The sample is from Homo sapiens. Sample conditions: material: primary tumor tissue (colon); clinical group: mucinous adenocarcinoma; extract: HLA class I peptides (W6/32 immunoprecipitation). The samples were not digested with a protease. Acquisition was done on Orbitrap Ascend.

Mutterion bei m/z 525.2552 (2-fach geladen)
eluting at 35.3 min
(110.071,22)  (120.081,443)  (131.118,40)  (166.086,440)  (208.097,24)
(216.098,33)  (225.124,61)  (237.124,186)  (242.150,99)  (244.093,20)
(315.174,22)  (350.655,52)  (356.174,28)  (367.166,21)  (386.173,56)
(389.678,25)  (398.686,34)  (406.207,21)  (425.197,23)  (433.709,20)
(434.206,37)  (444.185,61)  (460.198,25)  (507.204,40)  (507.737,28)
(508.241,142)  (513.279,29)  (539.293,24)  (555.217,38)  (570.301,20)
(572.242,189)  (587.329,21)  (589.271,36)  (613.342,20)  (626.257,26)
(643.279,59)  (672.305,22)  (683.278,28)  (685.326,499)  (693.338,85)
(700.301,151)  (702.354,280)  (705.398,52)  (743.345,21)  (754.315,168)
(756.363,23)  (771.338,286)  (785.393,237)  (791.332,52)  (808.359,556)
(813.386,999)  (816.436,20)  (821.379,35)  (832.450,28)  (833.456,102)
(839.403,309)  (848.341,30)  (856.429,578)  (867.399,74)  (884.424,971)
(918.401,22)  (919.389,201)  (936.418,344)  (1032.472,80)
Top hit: IQDRGDQAF - high
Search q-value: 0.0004
Observed mass: 1048.496 Da
Ions assigned:
mz,ion
813.39,b7
884.42,b8
856.43,a8
808.36,y7
685.33,b6
120.08,imm. F
166.09,y1
936.42,y8
785.39,a7
919.39,y8-NH3
237.12,y2
242.15,b2
693.34,y6
867.40,b8-NH3
225.12,b2-NH3
444.19,internal DRGD
791.33,y7-NH3
434.21,b8-NH3^2+
398.69,b7-NH3^2+
216.10,internal QD-CO
513.28,b4
460.20,y8-NH3^2+
918.40,y8-H2O
433.71,b8-H2O^2+
570.30,b5
244.09,internal QD